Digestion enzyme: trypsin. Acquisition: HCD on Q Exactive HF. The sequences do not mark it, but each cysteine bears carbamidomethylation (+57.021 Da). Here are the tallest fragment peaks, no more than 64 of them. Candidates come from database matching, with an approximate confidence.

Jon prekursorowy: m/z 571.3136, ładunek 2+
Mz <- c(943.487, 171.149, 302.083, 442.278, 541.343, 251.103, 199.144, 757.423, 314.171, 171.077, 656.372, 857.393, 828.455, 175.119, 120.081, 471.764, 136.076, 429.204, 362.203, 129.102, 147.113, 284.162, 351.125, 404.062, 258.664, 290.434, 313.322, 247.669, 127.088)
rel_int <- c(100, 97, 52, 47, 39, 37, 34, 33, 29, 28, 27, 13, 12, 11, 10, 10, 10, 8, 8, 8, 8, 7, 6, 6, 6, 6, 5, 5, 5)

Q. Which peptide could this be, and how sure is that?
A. VVDATDVPLGR
Assignment confidence: high
Close rivals: nothing close

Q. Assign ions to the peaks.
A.
175.12	y1
442.28	y4
541.34	y5
656.37	y6
757.42	y7
828.46	y8
943.49	y9
199.14	b2
314.17	b3
171.15	a2

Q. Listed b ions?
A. b2 and b3.

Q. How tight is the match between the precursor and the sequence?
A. Using the theoretical m/z of 571.3142, one obtains an error of -1.1 ppm.

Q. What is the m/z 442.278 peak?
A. The signal at m/z 442.278 is annotated y4: the last 4 residues (PLGR), charge 1+.